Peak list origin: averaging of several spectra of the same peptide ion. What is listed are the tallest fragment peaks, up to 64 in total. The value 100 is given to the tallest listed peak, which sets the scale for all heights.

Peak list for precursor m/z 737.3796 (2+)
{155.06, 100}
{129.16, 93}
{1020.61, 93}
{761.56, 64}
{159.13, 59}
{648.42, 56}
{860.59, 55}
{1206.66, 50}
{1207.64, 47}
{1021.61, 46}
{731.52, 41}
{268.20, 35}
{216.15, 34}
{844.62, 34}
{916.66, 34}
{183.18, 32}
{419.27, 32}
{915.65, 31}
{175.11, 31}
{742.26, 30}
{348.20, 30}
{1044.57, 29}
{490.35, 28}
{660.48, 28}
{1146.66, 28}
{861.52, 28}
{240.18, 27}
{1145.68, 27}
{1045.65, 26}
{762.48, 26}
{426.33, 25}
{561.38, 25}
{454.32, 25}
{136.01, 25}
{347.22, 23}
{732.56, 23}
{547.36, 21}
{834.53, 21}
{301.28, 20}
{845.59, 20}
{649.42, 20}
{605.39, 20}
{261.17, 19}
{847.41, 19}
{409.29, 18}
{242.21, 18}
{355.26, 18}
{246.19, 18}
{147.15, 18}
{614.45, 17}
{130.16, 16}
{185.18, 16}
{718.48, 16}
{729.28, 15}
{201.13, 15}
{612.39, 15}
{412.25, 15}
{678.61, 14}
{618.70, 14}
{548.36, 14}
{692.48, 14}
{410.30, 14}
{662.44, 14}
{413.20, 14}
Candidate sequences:
* GPIWC(+57.02)VLSAAASNK | confident
PTMs: carbamidomethylation on C5; Formula: C65H104N18O19S; Calculated mass: 1472.7446 Da; Matched intensity: 55%; Cleavages seen: 12 of 13
Peak labels: 129.16 = y1-H2O | 147.15 = y1 | 155.06 = b2 | 159.13 = imm(W) | 240.18 = a3 | 261.17 = y2 | 268.20 = b3 | 348.20 = y3 | 419.27 = y4 | 426.33 = a4 | 454.32 = b4 | 490.35 = y5 | 561.38 = y6 | 614.45 = b5 | 648.42 = y7 | 649.42 = y7 13C | 660.48 = y12++ | 761.56 = y8 | 762.48 = y8 13C | 860.59 = y9 | 861.52 = y9 13C | 1020.61 = y10 | 1021.61 = y10 13C | 1206.66 = y11 | 1207.64 = y11 13C

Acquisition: Sample source (organism): Zea mays. The fragmentation method was HCD. Fragments were measured at unit resolution, so match them within 0.5 m/z.